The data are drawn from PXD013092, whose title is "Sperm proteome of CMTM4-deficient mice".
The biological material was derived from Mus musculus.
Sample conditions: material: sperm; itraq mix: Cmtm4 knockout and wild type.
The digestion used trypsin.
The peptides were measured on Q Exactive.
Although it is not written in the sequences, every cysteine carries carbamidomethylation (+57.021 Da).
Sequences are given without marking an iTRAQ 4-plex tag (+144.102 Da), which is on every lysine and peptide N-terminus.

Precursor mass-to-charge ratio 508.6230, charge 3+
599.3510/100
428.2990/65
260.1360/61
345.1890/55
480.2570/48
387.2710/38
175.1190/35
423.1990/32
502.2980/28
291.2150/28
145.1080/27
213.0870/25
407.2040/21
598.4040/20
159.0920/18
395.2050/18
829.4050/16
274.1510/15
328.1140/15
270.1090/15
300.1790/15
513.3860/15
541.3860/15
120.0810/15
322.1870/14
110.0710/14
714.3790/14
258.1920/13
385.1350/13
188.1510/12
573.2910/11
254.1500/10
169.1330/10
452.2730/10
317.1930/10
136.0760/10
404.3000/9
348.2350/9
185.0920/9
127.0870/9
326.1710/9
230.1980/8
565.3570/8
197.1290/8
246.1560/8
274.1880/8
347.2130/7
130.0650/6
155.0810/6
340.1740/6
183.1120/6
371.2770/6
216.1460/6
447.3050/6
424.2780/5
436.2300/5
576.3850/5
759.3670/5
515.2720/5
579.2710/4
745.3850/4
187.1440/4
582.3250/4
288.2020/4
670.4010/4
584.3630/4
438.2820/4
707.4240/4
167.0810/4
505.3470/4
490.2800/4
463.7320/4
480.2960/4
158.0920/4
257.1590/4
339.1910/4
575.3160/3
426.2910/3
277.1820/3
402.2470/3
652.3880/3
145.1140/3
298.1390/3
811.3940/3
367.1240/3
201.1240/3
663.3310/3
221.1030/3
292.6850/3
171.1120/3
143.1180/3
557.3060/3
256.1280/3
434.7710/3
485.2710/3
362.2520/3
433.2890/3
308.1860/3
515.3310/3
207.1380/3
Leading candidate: ILGIGPDDPDLVR (high)
Modifications: only the fixed ones
Molecular formula: C65[13C]3H114N17[15N]O21
Theoretical neutral mass: 1522.8477 Da
Precursor error: -0.3 ppm
Bonds covered: 12 of 12
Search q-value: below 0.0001
Source protein: Lanosterol synthase (Lss, Q8BLN5)
Location: 164-176
Measured neutral mass: 1522.847 Da
Stretches of unproven order: none
Fragment matches:
- whole tag, 145.1080
- y1-NH3, 158.0920
- y1, 175.1190
- a1, 230.1980
- y2-NH3, 257.1590
- b1, 258.1920
- GPD internal, 270.1090
- y2, 274.1880
- y5 2+, 300.1790
- PDL internal, 326.1710
- PDD internal, 328.1140
- b2, 371.2770
- GPDD internal, 385.1350
- y3, 387.2710
- b3, 428.2990
- y8 2+, 463.7320
- y4-NH3, 485.2710
- y4, 502.2980
- a4, 513.3860
- b4, 541.3860
- y5-NH3, 582.3250
- b5, 598.4040
- y5, 599.3510
- y6, 714.3790
- y7-H2O, 811.3940
- y7, 829.4050